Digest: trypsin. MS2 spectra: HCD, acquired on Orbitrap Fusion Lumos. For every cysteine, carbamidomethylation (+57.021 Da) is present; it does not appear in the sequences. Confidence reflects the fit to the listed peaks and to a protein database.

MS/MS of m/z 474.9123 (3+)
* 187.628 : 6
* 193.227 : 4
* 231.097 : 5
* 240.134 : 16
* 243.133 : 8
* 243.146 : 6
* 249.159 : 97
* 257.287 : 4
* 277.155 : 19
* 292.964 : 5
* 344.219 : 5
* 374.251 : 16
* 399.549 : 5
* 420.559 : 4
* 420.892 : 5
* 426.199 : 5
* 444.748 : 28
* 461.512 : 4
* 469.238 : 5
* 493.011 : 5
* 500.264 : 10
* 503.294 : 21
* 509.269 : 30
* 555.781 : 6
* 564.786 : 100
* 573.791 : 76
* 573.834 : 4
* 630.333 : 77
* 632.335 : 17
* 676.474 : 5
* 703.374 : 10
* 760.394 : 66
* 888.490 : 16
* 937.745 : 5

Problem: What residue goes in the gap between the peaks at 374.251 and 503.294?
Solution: Observed difference: 129.043. Matching residue: glutamate (E). Residue mass: 129.043.

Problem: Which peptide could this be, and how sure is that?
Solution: YLEEKGAEEAKR (99%)

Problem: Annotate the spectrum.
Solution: 187.63 y3(2+), 243.13 LE internal, 243.15 y4-18(2+), 249.16 a2, 277.16 b2, 374.25 y3, 420.56 y11(3+), 420.89 y11(3+) 13C, 444.75 y8(2+), 469.24 prec-17(3+), 500.26 y9-18(2+), 503.29 y4, 509.27 y9(2+), 564.79 y10-18(2+), 573.79 y10(2+), 630.33 y11(2+), 632.34 y5, 703.37 y6, 760.39 y7, 888.49 y8